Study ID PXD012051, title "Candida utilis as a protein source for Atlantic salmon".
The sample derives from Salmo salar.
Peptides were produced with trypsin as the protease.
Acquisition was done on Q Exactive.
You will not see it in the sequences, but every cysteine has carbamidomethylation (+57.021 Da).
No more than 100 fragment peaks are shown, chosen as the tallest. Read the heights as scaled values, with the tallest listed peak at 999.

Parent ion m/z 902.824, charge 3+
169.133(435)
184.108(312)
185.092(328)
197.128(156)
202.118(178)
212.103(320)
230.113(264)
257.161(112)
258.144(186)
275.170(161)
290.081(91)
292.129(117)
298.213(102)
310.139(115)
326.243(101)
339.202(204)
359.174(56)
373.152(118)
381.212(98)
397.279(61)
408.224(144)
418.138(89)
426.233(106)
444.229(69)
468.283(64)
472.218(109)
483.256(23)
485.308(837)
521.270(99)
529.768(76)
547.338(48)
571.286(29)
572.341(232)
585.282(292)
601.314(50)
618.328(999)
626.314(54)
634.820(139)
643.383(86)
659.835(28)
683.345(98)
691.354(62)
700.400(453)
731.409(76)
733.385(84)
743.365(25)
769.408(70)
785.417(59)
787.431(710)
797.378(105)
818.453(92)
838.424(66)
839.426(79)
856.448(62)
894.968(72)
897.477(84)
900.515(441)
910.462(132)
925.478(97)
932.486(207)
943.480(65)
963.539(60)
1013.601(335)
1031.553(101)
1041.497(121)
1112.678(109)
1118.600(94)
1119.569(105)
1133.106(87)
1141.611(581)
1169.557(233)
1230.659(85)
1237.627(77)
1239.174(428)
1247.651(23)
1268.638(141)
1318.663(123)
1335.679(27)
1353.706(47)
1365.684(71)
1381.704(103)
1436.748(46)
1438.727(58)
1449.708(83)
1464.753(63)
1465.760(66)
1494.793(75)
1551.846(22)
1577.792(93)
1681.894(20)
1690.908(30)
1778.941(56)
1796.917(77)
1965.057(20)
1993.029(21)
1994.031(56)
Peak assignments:
| m/z | ion |
|---|---|
| 275.170 | y2 +QK |
| 485.308 | y4 +PL |
| 572.341 | y5 +S |
| 643.383 | y6 +A |
| 700.400 | y7 +G |
| 787.431 | y8 +S |
| 900.515 | y9 +L |
| 1013.601 | y10 +I |
| 1112.678 | y11 +V |
| 963.539 | y18^2 |
| 1239.174 | y23^2 |
| 230.113 | b2 +QT |
| 426.233 | b4 +PV |
| 1335.679 | b12 |
| 257.161 | y2-H2O |
| 258.144 | y2-NH3 |
| 468.283 | y4-NH3 |
| 1230.659 | y23-NH3^2 |
| 212.103 | b2-H2O |
| 310.139 | b3-NH3 |
| 408.224 | b4-H2O |
| 1318.663 | b12-NH3 |
| 659.835 | b12-NH3^2 |
| 1449.708 | b13-NH3 |
| 838.424 | b15-H2O^2 |
| 894.968 | b16-H2O^2 |
| 202.118 | a2 |
| 169.133 | internal PV-CO |
| 185.092 | internal SP |
| 197.128 | internal PV |
| 326.243 | internal VIL |
| 339.202 | internal PLQ |
| 359.174 | internal MQV |
| 472.218 | internal EEGR |
Best match: QTPVPEEGREVLMQVILSGASPLQK
Probability correct: 0.50
Other possibilities: QTPVPEEGREVLMQVLLSGASPLQK (0.50)
The sequence fits with Ile and with Leu.